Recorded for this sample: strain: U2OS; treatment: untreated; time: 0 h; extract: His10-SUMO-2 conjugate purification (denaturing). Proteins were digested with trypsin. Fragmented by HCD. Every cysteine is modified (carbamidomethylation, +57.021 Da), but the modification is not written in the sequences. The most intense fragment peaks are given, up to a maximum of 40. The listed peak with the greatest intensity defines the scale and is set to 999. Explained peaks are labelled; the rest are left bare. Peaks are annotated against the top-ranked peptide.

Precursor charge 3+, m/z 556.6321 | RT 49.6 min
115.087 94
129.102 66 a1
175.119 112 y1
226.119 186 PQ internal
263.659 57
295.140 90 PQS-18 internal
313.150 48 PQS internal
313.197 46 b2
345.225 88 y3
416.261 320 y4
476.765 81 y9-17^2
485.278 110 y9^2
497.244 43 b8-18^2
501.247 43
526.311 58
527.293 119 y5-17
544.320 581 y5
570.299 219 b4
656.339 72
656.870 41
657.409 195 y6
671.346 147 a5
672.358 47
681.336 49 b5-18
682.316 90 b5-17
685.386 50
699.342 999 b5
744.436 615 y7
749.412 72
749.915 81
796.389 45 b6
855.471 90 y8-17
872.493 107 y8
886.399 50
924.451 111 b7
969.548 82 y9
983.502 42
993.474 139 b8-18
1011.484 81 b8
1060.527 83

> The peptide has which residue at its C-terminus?
Arginine, symbol R.

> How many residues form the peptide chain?
The peptide has 14 residues.

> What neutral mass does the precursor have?
Multiplying (m/z − 1.00728) by 3 gives a neutral mass of 1666.874 Da.

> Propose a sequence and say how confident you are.
[+43.0058]-LRQEEPQSLQAAVR
Assignment confidence: 99%